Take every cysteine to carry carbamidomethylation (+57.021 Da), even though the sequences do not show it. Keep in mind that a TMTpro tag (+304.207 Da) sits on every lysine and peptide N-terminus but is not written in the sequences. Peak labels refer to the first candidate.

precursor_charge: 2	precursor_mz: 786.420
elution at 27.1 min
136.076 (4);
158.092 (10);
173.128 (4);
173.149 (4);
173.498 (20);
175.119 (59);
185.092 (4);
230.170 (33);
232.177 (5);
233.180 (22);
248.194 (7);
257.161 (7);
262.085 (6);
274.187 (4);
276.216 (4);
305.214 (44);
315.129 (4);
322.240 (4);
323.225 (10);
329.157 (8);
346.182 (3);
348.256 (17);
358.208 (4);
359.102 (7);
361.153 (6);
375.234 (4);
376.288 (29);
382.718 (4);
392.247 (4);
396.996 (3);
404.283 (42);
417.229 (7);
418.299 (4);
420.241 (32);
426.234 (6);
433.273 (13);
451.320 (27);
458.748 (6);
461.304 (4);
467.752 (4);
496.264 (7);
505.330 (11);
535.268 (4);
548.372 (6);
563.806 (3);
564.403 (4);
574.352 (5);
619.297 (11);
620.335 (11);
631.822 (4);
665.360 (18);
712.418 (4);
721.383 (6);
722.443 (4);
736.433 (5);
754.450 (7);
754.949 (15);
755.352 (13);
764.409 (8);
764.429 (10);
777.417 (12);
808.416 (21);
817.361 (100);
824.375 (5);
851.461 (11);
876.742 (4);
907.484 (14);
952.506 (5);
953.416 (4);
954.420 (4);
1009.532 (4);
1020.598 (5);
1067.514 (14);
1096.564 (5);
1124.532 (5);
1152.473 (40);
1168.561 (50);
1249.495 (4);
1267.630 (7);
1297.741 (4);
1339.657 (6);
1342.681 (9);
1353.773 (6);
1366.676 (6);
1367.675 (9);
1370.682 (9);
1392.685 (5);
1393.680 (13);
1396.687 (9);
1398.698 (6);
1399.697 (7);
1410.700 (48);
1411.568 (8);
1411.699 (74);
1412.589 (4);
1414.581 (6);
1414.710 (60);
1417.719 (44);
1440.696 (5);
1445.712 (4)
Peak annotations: 175.119 [y1]; 1168.561 [y11]; 305.214 [cleaved tag]; 404.283 [b1]; 376.288 [a1]; 808.416 [y8]; 665.360 [b3]; 907.484 [y9]; 1067.514 [y10]; 777.417 [parent-H2O++]; 505.330 [b2]; 620.335 [y6]; 851.461 [b5]; 764.429 [b4]; 158.092 [y1-NH3]; 257.161 [y2-NH3]; 361.153 [int. TCV]; 721.383 [y7]; 952.506 [b6]; 736.433 [a4]; 1096.564 [b8]; 1009.532 [b7]; 274.187 [y2]; 358.208 [y3-NH3]; 375.234 [y3]
Leading candidate: VTCVSTGSTTVR (99%)
Chemical formula: C58[13C]7H115N17[15N]2O23S; Explained intensity: 31%; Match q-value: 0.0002; Source protein: Receptor-type tyrosine-protein phosphatase F (Ptprf, Q64604); Species: Rattus norvegicus; Measured neutral mass: 1570.825 Da

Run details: The specimen is from Rattus norvegicus. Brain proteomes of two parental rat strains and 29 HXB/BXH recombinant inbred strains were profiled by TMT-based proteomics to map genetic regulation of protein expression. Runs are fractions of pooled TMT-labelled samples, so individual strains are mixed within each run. The sample: material: whole brain. enzyme=trypsin. Fragment spectra were generated by HCD and measured on Orbitrap Fusion.